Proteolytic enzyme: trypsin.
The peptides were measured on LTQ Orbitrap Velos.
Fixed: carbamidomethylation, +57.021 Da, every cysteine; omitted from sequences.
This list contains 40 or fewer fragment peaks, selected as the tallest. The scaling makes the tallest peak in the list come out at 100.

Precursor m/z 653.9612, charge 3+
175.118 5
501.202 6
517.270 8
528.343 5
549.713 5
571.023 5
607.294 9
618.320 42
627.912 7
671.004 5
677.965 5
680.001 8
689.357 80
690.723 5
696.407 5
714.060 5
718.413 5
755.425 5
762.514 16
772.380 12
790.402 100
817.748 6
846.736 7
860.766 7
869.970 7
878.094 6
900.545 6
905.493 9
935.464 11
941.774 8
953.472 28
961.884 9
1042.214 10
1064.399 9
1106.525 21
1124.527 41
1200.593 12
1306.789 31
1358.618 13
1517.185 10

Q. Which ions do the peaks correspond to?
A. y1 at 175.12, y4 at 517.27, y5 at 618.32, y6 at 689.36, y7 at 790.40, y8 at 953.47, y10 at 1124.53, y12 at 1358.62, b5 at 501.20, y7-H2O at 772.38, y8-H2O at 935.46, y10-H2O at 1106.53

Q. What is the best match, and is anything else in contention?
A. (ac)-AESNGTSFGNYTATNLDR (0.99)

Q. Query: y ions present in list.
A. y1, y4, y5, y6, y7, y8, y10 and y12.

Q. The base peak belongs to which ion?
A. The annotation at m/z 790.402 is y7, which stands for the last 7 residues (TATNLDR), charge 1+.

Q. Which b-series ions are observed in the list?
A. b5.